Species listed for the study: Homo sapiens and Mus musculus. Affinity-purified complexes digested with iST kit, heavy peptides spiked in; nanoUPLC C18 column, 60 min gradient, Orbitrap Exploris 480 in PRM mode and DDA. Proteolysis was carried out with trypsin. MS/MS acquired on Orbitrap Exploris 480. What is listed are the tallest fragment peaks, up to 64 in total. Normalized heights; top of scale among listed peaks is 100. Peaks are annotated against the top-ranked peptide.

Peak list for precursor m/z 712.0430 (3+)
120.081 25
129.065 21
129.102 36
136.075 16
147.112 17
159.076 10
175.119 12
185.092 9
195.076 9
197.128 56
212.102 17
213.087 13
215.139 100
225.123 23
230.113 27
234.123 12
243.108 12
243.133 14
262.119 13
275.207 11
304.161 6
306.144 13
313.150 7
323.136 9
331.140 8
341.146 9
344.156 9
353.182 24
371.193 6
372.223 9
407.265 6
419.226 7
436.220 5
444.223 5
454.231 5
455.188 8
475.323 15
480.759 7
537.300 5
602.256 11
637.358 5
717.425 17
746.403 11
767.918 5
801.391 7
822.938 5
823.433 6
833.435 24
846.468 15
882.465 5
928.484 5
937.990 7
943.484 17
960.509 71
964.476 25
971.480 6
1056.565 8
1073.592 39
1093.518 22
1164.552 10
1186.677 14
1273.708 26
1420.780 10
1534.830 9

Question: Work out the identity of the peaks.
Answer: y1 = 147.112 | y2 = 275.207 | y4 = 475.323 | y6 = 717.425 | y7 = 846.468 | y8 = 960.509 | y8^2+ = 480.759 | y9 = 1073.592 | y9^2+ = 537.300 | y10 = 1186.677 | y11 = 1273.708 | y11^2+ = 637.358 | y12 = 1420.780 | y13 = 1534.830 | y13^2+ = 767.918 | y15^2+ = 882.465 | b2 = 243.133 | b3 = 371.193 | y1-H2O = 129.102 | y8-NH3 = 943.484 | y9-NH3 = 1056.565 | y14-H2O^2+ = 822.938 | y14-NH3^2+ = 823.433 | y16-NH3^2+ = 937.990 | b2-H2O = 225.123 | b3-H2O = 353.182 | b4-H2O = 454.231 | a2 = 215.139 | internal QT-H2O = 212.102 | internal QT = 230.113 | internal NF-CO = 234.123 | internal QN = 243.108 | internal NF = 262.119 | internal TQN = 344.156 | immonium F = 120.081

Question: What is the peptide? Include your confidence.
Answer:
1. EIQTQNFSLINENQSLKK (99%)
Probably mixed in: TGTAEMSSILEER [z=2] - b2 = 159.076 | y1 = 175.119 | y2 = 304.161 | y6 = 746.403 | y7 = 833.435 | y8 = 964.476 | y9 = 1093.518 | y10 = 1164.552